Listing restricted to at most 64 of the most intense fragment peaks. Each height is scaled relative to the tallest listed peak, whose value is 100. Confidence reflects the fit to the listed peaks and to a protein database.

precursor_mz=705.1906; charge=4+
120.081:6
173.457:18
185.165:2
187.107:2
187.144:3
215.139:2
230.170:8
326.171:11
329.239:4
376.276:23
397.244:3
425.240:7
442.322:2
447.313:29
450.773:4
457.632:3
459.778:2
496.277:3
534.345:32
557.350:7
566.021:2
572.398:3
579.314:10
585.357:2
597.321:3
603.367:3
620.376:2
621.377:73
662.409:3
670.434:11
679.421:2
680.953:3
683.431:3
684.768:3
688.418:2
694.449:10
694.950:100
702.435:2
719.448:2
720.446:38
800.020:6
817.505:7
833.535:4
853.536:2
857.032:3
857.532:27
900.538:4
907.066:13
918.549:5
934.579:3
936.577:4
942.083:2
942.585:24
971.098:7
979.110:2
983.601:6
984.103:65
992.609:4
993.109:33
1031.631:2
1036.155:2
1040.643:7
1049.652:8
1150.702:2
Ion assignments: 376.28 y1, 447.31 y2, 534.35 y3, 621.38 y4, 720.45 y5, 833.54 y6, 934.58 y7, 329.24 b1, 442.32 b2, 557.35 b3, 670.43 b4, 817.51 b5, 918.55 b6, 1031.63 b7, 694.95 b8^2+, 800.02 b10^2+, 857.53 b11^2+, 907.07 b12^2+, 942.59 b13^2+, 993.11 b14^2+, 1049.65 b15^2+, 603.37 y4-18, 702.44 y5-18, 942.08 y14-17^2+, 992.61 y15-17^2+, 900.54 b6-18, 984.10 b14-18^2+, 1040.64 b15-18^2+, 187.11 VS internal, 187.14 TI-28 internal, 215.14 TI internal, 326.17 PLD internal, 425.24 PLDV internal, 496.28 PLDVA internal, 572.40 TIK[+229.1629] internal, 597.32 PLDVAT internal, 683.43 K[+229.1629]PLD internal, 120.08 immonium F, 230.17 intact tag
Proposed peptides:
- [+229.1629]-VIDLFTIK[+229.1629]PLDVATIVSSAK[+229.1629], almost certain, 99%
Modifications: a TMT 6/10/11-plex tag on the N-terminus, a TMT 6/10/11-plex tag on K8 and a TMT 6/10/11-plex tag on K20; Chemical formula: C123[13C]12H228N25[15N]3O35; Explained intensity: 85%; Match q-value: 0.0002; Species: Homo sapiens; Observed mass: 2816.733 Da; Order taken from the database: P9-L10

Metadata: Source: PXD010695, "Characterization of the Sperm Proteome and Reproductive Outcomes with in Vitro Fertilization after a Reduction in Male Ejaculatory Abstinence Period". Biological source: Homo sapiens. Conditions of this sample: material: sperm from semen; clinical group: normal. The sample was digested using trypsin. Data were collected with HCD fragmentation on Orbitrap Fusion.